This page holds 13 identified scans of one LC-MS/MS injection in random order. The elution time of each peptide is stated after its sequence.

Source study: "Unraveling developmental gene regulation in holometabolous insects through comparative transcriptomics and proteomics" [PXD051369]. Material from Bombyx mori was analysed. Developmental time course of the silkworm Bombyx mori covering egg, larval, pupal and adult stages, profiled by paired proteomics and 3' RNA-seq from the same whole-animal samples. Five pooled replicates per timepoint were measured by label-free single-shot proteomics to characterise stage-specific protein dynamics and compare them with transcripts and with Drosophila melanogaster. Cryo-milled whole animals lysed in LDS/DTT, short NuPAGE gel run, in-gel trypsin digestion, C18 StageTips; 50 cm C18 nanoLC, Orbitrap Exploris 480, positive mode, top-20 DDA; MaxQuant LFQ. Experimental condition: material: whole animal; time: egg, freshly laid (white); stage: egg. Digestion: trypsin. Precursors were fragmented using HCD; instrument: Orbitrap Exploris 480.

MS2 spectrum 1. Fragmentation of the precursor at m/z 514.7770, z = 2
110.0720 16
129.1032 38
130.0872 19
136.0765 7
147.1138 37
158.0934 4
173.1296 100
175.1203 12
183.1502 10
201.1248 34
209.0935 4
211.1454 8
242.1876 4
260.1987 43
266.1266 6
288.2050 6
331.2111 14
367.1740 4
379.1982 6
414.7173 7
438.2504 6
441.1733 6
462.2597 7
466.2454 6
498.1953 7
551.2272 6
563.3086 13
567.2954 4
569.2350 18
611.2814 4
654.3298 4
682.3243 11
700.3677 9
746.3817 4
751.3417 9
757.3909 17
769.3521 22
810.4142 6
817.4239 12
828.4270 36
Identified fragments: a2+ at 173.1296 | y2+ at 260.1987 | y1-H2O+ at 129.1032 | y1+ at 147.1138 | y8+ at 828.4270 | b2+ at 201.1248 | b8+ at 769.3521 | y1-NH3+ at 130.0872 | y7+ at 757.3909 | immonium H at 110.0720 | y5+ at 563.3086 | b8-H2O+ at 751.3417 | y6+ at 700.3677 | y8++ at 414.7173 | y4+ at 462.2597 | HTSD internal at 441.1733 | AGH internal at 266.1266 | y8-H2O+ at 810.4142 | a5+ at 438.2504 | b5+ at 466.2454 | y7++ at 379.1982 | b7+ at 654.3298 | b6+ at 567.2954 | y2-H2O+ at 242.1876 | AGHT internal at 367.1740
Possible sequences:
- SLAGHTSDLK (prob. 99%)
Eluted at 28.3 min

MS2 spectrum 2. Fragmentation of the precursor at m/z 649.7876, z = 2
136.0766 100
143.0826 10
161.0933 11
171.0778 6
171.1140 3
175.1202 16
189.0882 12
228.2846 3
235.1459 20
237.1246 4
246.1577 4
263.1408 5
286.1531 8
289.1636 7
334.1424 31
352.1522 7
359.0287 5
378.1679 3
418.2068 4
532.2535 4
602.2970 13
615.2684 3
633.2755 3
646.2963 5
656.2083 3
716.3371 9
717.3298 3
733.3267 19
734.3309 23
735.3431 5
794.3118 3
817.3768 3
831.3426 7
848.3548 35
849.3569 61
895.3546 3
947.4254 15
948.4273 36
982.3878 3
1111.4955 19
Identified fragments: immonium Y at 136.0766 | y7+ at 848.3548 | b3-H2O+ at 334.1424 | YV-CO internal at 235.1459 | y6+ at 733.3267 | y1+ at 175.1202 | y8+ at 947.4254 | b2+ at 189.0882 | a2+ at 161.0933 | b3+ at 352.1522 | y2+ at 289.1636 | b2-H2O+ at 171.0778 | YV internal at 263.1408 | y5+ at 646.2963 | y4+ at 532.2535 | y3+ at 418.2068 | YVD internal at 378.1679
Possible sequences:
- STYVDSNNENR (prob. 99%)
Eluted at 24.2 min

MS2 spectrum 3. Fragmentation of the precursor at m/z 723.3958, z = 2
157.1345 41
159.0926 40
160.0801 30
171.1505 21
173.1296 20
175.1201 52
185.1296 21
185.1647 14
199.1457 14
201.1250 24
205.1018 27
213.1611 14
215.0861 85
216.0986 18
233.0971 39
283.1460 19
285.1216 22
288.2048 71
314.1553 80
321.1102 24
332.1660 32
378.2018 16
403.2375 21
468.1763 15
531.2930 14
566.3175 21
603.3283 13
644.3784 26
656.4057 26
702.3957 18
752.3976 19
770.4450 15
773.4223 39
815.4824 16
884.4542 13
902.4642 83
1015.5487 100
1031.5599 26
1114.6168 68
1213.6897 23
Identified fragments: y8+ at 1015.5487 | b2-H2O+ at 215.0861 | y7+ at 902.4642 | b3-H2O+ at 314.1553 | y2+ at 288.2048 | y9+ at 1114.6168 | y1+ at 175.1201 | y6+ at 773.4223 | b2+ at 233.0971 | b3+ at 332.1660 | a2+ at 205.1018 | y5+ at 644.3784 | TV internal at 201.1250 | y10+ at 1213.6897 | VV-CO internal at 171.1505 | TV-CO internal at 173.1296 | VL-CO internal at 185.1647 | VV internal at 199.1457 | y4+ at 531.2930 | VL internal at 213.1611 | y7-H2O+ at 884.4542
Possible sequences:
- MTVVLEELQDLR (prob. 90%)
Eluted at 108.7 min

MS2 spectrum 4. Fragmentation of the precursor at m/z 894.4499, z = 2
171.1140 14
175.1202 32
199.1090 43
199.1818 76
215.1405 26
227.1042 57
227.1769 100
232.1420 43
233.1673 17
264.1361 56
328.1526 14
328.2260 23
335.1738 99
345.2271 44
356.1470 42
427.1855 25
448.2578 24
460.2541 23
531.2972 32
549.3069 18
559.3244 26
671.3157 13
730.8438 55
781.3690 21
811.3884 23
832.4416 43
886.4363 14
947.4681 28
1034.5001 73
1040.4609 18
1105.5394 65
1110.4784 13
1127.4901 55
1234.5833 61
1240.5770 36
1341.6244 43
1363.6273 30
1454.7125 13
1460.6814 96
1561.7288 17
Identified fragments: b2+ at 227.1769 | y13+ at 1460.6814 | a2+ at 199.1818 | y9+ at 1034.5001 | y10+ at 1105.5394 | y11+ at 1234.5833 | PE internal at 227.1042 | y13++ at 730.8438 | y3+ at 345.2271 | y7+ at 832.4416 | TP internal at 199.1090 | PEE internal at 356.1470 | y1+ at 175.1202 | y12+ at 1363.6273 | y8+ at 947.4681 | LT internal at 215.1405 | y5+ at 559.3244 | PEEA internal at 427.1855 | b3+ at 328.2260 | y4+ at 460.2541 | y14++ at 781.3690 | y14+ at 1561.7288 | AV internal at 171.1140 | TPE internal at 328.1526
Possible sequences:
- ILTPEEASDC(+57.02)IVDAVR (prob. 99%)
Eluted at 101.3 min

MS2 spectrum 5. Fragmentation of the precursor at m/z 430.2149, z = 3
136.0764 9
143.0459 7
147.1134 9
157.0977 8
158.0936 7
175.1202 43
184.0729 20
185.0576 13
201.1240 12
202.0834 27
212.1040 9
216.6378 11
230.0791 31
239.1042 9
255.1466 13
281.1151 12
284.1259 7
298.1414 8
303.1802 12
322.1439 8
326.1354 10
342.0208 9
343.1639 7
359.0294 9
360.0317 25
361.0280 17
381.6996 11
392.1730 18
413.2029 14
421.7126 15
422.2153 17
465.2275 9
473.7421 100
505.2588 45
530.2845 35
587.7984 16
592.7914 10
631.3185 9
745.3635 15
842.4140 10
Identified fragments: y8++ at 473.7421 | y1+ at 175.1202 | y9++ at 530.2845 | b2+ at 230.0791 | a2+ at 202.0834 | y10++ at 587.7984 | y6-NH3+ at 745.3635 | y7-NH3++ at 421.7126 | DLSP internal at 413.2029 | LS internal at 201.1240 | y6++ at 381.6996 | y3++ at 216.6378 | y7-NH3+ at 842.4140 | b3-NH3+ at 326.1354 | y5-NH3+ at 631.3185 | y8-NH3++ at 465.2275 | PN internal at 212.1040 | b3+ at 343.1639 | y1-NH3+ at 158.0936
Possible sequences:
- NDLSPNSETRR (prob. 99%)
Eluted at 24.1 min

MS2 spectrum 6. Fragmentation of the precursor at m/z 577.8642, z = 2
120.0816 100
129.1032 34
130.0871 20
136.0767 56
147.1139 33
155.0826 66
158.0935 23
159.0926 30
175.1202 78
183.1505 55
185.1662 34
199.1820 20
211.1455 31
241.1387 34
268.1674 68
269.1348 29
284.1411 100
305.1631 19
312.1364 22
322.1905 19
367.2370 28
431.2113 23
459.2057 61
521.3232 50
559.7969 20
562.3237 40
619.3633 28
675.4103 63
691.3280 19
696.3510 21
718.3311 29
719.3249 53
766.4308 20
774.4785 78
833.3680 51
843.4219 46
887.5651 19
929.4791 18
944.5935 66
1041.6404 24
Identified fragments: y8+ at 774.4785 | b3+ at 268.1674 | y10+ at 944.5935 | y7+ at 675.4103 | a2+ at 183.1505 | y11++ at 521.3232 | y6+ at 562.3237 | y1-H2O+ at 129.1032 | y1+ at 147.1139 | b2+ at 211.1455 | PGIV internal at 367.2370 | y11+ at 1041.6404 | y1-NH3+ at 130.0871 | y9+ at 887.5651
Possible sequences:
- IPGIVISASGIK (prob. 99%)
Eluted at 93.0 min

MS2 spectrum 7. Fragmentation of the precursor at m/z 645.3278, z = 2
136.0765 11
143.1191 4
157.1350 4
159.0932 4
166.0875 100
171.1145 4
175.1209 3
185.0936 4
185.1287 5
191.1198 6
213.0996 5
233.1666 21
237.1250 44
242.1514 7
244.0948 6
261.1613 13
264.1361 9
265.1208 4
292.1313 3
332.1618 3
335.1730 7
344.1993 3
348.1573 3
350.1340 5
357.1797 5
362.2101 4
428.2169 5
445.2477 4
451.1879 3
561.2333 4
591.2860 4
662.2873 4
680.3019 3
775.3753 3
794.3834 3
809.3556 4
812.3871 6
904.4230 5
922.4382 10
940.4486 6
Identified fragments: y1+ at 166.0875 | y2+ at 237.1250 | a2+ at 233.1666 | b2+ at 261.1613 | immonium Y at 136.0765 | b9-H2O+ at 922.4382 | AGL internal at 242.1514 | b9+ at 940.4486 | DAG internal at 244.0948 | b7+ at 812.3871 | LA internal at 185.1287 | DAGL internal at 357.1797 | GL internal at 171.1145 | TY internal at 265.1208 | b4-H2O+ at 445.2477 | b3+ at 362.2101 | LA-CO internal at 157.1350 | GL-CO internal at 143.1191 | TYAD internal at 451.1879 | b7-H2O+ at 794.3834 | b3-H2O+ at 344.1993
Possible sequences:
- IFTTYADAGLAF (prob. 99%)
Eluted at 113.2 min

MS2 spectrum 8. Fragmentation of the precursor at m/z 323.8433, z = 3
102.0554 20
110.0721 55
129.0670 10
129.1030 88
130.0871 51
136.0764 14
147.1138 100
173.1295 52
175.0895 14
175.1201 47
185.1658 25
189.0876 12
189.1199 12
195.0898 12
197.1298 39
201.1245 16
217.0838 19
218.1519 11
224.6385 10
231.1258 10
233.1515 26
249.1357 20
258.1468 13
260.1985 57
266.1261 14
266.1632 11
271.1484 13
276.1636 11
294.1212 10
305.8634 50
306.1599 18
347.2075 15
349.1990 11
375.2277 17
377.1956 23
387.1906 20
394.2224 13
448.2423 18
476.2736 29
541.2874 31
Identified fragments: immonium H at 110.0721 | y1+ at 175.1201 | y5+ at 541.2874 | a2+ at 185.1658 | immonium E at 102.0554 | y3+ at 347.2075 | y5++ at 271.1484 | y2+ at 276.1636
Possible sequences:
- LVSEGHATR (prob. 98%)
Eluted at 17.7 min

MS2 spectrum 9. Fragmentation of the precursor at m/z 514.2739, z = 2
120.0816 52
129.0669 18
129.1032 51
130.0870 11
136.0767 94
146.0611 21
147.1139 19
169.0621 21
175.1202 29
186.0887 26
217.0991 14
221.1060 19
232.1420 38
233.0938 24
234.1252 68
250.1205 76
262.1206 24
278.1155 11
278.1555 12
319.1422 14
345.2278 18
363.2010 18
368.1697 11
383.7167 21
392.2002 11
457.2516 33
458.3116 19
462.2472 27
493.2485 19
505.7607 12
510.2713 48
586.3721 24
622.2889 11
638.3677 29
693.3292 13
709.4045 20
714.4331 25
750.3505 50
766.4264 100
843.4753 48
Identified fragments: y7+ at 766.4264 | a2+ at 234.1252 | immonium F at 120.0816 | y4+ at 510.2713 | y8++ at 457.2516 | y5+ at 638.3677 | y1+ at 175.1202 | b2+ at 262.1206 | y7++ at 383.7167 | y6+ at 709.4045 | y4-NH3+ at 493.2485 | GA internal at 129.0669 | y3+ at 363.2010 | b3+ at 319.1422 | parent-NH3++ at 505.7607
Possible sequences:
- NFGAKFTSR (prob. 99%)
Eluted at 40.5 min

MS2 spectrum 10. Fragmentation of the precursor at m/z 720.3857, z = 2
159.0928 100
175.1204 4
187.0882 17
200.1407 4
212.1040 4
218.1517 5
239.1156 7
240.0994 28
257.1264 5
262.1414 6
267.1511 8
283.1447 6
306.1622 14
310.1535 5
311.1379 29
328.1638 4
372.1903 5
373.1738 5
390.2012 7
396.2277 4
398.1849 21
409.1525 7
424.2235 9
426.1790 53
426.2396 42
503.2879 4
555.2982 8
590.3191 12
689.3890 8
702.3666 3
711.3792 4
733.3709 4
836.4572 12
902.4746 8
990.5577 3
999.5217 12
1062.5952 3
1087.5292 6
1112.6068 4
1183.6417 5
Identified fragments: b3-NH3+ at 311.1379 | b2-NH3+ at 240.0994 | y5+ at 590.3191 | y7+ at 836.4572 | y8+ at 999.5217 | b4-NH3+ at 424.2235 | y6+ at 689.3890 | y3+ at 390.2012 | b2-H2O+ at 239.1156 | y2+ at 262.1414 | y10+ at 1183.6417 | y3-NH3+ at 373.1738 | b2+ at 257.1264 | y3-H2O+ at 372.1903 | b3-H2O+ at 310.1535 | b3+ at 328.1638 | parent-H2O++ at 711.3792 | y4+ at 503.2879 | y9+ at 1112.6068 | b6-H2O+ at 733.3709
Possible sequences:
- QQALYFVSIQDK (prob. 99%)
Eluted at 90.0 min

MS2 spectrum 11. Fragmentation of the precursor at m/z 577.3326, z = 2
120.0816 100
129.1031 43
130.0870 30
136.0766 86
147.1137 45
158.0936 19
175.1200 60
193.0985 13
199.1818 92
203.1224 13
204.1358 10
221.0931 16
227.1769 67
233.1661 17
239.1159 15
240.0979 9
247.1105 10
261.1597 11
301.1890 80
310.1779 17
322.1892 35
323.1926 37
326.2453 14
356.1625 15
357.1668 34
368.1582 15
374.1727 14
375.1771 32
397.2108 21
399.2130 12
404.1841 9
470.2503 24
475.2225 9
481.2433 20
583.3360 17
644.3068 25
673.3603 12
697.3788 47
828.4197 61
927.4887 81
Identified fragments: a2+ at 199.1818 | y8+ at 927.4887 | b2+ at 227.1769 | y7+ at 828.4197 | y1+ at 175.1200 | y6+ at 697.3788 | y4+ at 470.2503 | y1-NH3+ at 158.0936 | y5+ at 583.3360 | b3+ at 326.2453 | y3+ at 399.2130
Possible sequences:
- LIVMNLASHR (prob. 99%)
Eluted at 68.6 min

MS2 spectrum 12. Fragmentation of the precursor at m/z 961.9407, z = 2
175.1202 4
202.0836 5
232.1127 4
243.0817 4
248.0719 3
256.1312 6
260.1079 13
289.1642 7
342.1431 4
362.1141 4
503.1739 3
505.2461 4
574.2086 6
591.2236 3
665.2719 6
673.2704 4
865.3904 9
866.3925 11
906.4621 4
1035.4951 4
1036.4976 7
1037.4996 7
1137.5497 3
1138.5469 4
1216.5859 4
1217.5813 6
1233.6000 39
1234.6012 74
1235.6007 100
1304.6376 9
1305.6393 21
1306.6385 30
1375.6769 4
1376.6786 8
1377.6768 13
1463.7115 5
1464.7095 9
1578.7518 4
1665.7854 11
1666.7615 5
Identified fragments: y11+ at 1233.6000 | b2+ at 260.1079 | y12+ at 1304.6376 | y7+ at 865.3904 | y2+ at 289.1642 | y5+ at 665.2719 | PTG internal at 256.1312 | C(+57.02)SN internal at 362.1141 | b7-NH3+ at 673.2704 | y1+ at 175.1202 | y9+ at 1035.4951 | y4+ at 505.2461 | y13+ at 1375.6769 | a2+ at 232.1127
Possible sequences:
- VC(+57.02)SNSAAPTGLSIC(+57.02)SENR (prob. 99%)
Eluted at 61.5 min

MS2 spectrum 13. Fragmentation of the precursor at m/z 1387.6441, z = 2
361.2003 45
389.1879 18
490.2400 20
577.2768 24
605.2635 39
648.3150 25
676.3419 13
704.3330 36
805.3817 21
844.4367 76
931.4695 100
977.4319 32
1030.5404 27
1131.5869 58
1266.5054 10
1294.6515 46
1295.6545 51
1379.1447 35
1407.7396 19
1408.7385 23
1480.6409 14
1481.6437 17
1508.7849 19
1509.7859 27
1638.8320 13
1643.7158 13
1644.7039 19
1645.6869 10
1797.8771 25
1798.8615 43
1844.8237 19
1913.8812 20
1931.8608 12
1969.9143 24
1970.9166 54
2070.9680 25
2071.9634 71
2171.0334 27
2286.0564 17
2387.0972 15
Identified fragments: y8+ at 931.4695 | y7+ at 844.4367 | y10+ at 1131.5869 | y17+ 13C at 1970.9166 | y11+ 13C at 1295.6545 | y11+ at 1294.6515 | y2+ at 361.2003 | b5+ at 605.2635 | b6+ at 704.3330 | parent-NH3++ at 1379.1447 | b9+ at 977.4319 | y13+ 13C at 1509.7859 | y9+ at 1030.5404 | y18+ at 2070.9680 | y5+ at 648.3150 | y4+ at 577.2768 | y17+ at 1969.9143 | y12+ 13C at 1408.7385 | b7+ at 805.3817 | b4+ at 490.2400 | y13+ at 1508.7849 | y12+ at 1407.7396 | b3+ at 389.1879 | b13+ 13C at 1481.6437 | b13+ at 1480.6409 | a6+ at 676.3419 | b14+ at 1643.7158 | b11+ at 1266.5054
Possible sequences:
- KMETDVTGDC(+57.02)ETLYTVSPVASEWR (prob. 99%)
Eluted at 95.1 min